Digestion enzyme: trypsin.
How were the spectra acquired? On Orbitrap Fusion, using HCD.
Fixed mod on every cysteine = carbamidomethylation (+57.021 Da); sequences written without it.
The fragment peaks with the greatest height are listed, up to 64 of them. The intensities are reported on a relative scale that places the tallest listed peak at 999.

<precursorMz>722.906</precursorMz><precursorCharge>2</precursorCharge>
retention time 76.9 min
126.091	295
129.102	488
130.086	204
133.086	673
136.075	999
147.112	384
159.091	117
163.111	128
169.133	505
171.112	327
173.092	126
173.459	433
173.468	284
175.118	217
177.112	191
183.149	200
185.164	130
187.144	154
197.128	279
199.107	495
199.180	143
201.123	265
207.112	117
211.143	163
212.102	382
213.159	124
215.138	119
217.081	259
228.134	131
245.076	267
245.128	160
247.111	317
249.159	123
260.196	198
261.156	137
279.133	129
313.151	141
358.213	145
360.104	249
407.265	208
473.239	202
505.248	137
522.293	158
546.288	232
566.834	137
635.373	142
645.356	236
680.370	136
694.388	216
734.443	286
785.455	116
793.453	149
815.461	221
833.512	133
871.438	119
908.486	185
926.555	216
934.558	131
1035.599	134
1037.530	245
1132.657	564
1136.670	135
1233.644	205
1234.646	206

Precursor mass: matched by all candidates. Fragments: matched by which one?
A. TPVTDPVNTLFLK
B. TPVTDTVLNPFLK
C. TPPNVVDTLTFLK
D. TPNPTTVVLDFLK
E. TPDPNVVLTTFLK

Candidate D.

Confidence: near certain, 99%
Annotation: y(1)-H2O (129.102), y(1)-NH3 (130.086), y(1) (147.112), a(2) (171.112), b(2) (199.107), y(2) (260.196), b(3) (313.151), y(3) (407.265), y(4) (522.293), y(10)^2 (566.834), y(5) (635.373), y(6) (734.443), y(7) (833.512), y(8) (934.558), y(9) (1035.599), y(10) (1132.657)